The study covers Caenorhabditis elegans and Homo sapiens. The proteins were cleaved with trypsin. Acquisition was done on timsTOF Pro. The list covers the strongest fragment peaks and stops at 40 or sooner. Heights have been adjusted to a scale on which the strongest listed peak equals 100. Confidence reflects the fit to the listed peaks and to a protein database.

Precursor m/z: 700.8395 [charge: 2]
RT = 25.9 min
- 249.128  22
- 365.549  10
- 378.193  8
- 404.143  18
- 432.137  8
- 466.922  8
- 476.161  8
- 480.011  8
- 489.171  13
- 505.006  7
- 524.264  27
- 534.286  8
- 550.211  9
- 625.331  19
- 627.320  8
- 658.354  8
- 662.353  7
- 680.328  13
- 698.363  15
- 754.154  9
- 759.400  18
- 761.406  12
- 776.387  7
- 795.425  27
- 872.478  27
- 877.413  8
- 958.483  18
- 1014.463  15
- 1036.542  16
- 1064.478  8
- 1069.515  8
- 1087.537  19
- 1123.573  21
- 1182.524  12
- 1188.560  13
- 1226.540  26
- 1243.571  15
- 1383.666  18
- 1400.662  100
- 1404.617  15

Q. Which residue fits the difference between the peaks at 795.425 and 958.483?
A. Peak-to-peak difference 163.058; matches tyrosine (Y), residue mass 163.063.

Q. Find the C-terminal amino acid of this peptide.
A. That is lysine (K).

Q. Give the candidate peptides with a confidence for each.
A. [Delta:H(2)C(2)]-WTEYGLTFTEK
Conf.: 85%
Could also be: something unlisted (prob. 15%)

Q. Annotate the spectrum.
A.
- y4, 524.264
- y5, 625.331
- y7, 795.425
- b7, 877.413
- y8, 958.483
- y9-H2O, 1069.515
- y9, 1087.537
- y10, 1188.560

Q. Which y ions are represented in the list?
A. y4, y5, y7, y8, y9 and y10.

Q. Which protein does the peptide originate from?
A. Non-selective voltage-gated ion channel VDAC1 (VDAC1, P21796, Homo sapiens), residues 64 to 74.

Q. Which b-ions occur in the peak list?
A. b7.

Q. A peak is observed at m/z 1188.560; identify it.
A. mz=1188.560; ion=y10; description=the last 10 residues (TEYGLTFTEK), charge 1+